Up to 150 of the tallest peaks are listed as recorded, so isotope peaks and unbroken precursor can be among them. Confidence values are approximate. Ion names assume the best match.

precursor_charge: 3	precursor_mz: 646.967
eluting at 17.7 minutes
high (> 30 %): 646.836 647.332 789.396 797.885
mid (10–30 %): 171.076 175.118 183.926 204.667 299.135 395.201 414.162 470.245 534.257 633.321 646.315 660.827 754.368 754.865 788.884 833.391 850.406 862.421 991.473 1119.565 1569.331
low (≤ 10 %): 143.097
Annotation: 414.16 = b5-H2O+, 534.26 = y5+, 633.32 = y6+, 754.37 = y14++, 754.87 = y14++ iso1, 788.88 = y15-H2O++, 797.89 = y15++, 862.42 = y8+, 991.47 = y9+, 1119.57 = y10+
Peptide call: ESGASSTAEKETQVSQGDK [strong]
Formula: C76H127N23O36
Share of listed intensity explained: 36%
Backbone bonds with an ion: 7 of 18
Protein match: ThiF family protein (TGGT1_311500, S7W1Y2)
Position in protein: 727-745
Organism: Toxoplasma gondii
Neutral mass: 1937.879 Da
Residues whose order the peaks leave open: E1-A4, S6-E9, T12-Q13, S15-K19

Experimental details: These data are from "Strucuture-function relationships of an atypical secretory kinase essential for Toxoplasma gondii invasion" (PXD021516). The material is from Toxoplasma gondii GT1. Proteins were cut into peptides with trypsin. Which instrument? Q Exactive Plus.